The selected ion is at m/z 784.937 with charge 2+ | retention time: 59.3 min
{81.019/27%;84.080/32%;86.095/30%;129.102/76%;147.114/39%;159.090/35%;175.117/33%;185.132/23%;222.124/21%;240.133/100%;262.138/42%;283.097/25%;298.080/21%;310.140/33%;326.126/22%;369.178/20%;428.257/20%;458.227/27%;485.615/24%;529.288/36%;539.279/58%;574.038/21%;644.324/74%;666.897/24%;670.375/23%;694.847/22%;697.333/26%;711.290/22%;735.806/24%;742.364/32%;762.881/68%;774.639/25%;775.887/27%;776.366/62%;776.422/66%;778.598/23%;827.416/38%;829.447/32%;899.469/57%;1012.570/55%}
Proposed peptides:
1. EKEAVLAALGPVEDK - very likely, 90%
Formula: C69H117N17O24; Monoisotopic mass: 1567.8457 Da; Bonds covered: 6 of 14; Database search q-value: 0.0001; Taxon: Haloferax mediterranei; Order not shown by the fragments: E1-A4, A7-L9, G10-E13
Fragment assignments: K-NH3 immonium = 84.080, L/I immonium = 86.095, y(1)-H2O+ = 129.102, y(1)+ = 147.114, b(2)-H2O+ = 240.133, y(2)+ = 262.138, b(3)-H2O+ = 369.178, b(4)+ = 458.227, b(5)-H2O+ = 539.279, y(6)+ = 644.324, b(6)+ = 670.375, parent-NH3++ = 776.422, y(9)+ = 899.469, y(10)+ = 1012.570

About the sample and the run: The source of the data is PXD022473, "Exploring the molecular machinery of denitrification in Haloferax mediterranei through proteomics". The analysed material came from Haloferax mediterranei ATCC 33500. Experimental condition: strain: R-4 (ATCC 33500); material: membrane fraction (detergent micelles); genotype: wild type; treatment: anaerobic with 50 mM nitrate (denitrifying); time: 6 days anaerobic incubation; medium: 20% salt water with 0.5% yeast extract; extract: Triton X-100 solubilised membrane proteins; method: reversed-phase peptide LC, positive ESI QTOF, Auto MS/MS. The digestion used trypsin. Tandem mass spectra were obtained by CID.